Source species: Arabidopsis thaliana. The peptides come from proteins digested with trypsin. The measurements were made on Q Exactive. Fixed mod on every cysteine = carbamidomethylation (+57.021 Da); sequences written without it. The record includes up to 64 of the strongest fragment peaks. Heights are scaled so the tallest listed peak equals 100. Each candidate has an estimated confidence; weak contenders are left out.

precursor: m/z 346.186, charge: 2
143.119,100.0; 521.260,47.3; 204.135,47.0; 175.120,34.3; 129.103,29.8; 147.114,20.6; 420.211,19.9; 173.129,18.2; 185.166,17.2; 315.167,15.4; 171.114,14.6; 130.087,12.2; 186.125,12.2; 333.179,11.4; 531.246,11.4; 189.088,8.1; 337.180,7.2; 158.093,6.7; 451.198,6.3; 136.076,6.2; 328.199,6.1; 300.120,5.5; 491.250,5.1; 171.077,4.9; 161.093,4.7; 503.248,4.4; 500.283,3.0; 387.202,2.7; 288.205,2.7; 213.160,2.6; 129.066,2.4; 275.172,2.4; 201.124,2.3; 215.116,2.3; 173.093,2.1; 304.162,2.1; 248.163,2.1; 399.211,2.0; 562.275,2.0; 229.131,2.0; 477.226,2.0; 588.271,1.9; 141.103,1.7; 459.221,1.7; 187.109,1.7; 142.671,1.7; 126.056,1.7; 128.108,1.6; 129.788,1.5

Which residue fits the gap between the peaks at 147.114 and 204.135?
Peak-to-peak difference 57.021; matches glycine (G), residue mass 57.021.

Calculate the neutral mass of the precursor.
690.357 Da. Working: subtract the proton mass 1.00728 from the m/z, then multiply by 2.

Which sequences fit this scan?
* GLTSEGK (almost certain, 99%)

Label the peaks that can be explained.
mz,ion
129.103,y1-H2O
130.087,y1-NH3
143.119,a2
147.114,y1
161.093,TS-CO internal
171.077,TS-H2O internal
171.114,b2
186.125,y2-H2O
187.109,y2-NH3
189.088,TS internal
204.135,y2
315.167,y3-H2O
333.179,y3
337.180,parent-H2O^2+
420.211,y4
503.248,y5-H2O
521.260,y5

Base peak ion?
m/z: 143.119 | Ion: a2 | Description: the first 2 residues (GL), charge 1+, minus CO

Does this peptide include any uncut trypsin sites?
It has none.